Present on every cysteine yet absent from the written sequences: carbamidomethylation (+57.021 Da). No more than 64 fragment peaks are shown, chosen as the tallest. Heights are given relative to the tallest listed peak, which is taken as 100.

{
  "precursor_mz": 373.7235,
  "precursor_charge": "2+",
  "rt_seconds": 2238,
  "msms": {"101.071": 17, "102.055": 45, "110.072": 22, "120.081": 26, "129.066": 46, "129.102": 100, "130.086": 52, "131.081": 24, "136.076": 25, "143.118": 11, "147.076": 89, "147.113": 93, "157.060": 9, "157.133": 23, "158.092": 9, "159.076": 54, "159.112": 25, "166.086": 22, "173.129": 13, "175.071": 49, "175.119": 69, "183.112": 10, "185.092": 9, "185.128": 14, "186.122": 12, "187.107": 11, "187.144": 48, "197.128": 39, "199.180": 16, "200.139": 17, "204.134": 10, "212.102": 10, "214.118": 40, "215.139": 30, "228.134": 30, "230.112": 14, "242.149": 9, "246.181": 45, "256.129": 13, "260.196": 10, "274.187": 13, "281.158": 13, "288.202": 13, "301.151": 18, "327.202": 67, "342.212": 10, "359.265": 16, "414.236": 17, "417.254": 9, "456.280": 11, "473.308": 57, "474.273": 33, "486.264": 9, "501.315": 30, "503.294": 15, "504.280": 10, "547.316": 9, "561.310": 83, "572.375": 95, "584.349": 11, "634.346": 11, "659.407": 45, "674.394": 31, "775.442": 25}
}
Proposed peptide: SSVNLVK (0.99)
Mods: none | Molecular formula: C32H59N9O11 | Monoisotopic mass: 745.4334 Da | Matched intensity: 42% | Bonds covered: 6 of 6 | Protein match: Heat shock 70 kDa protein 12B (Hspa12b, Q9CZJ2)
Ion assignments: {"y1": 147.113, "y2": 246.181, "y3": 359.265, "y4": 473.308, "y5": 572.375, "y6": 659.407, "b2": 175.071, "y1-H2O": 129.102, "y1-NH3": 130.086, "y4-NH3": 456.280, "b2-H2O": 157.060, "b3-H2O": 256.129, "a2": 147.076, "internal-SVN": 301.151, "internal-VNL": 327.202, "internal-SVNL": 414.236}

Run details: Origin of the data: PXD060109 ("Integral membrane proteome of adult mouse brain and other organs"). Origin (species): Mus musculus. The sample: genotype: wild type; material: lung; extract: integral membrane fraction (carbonate-extracted); time: adult. Enzymatic digestion was performed using trypsin.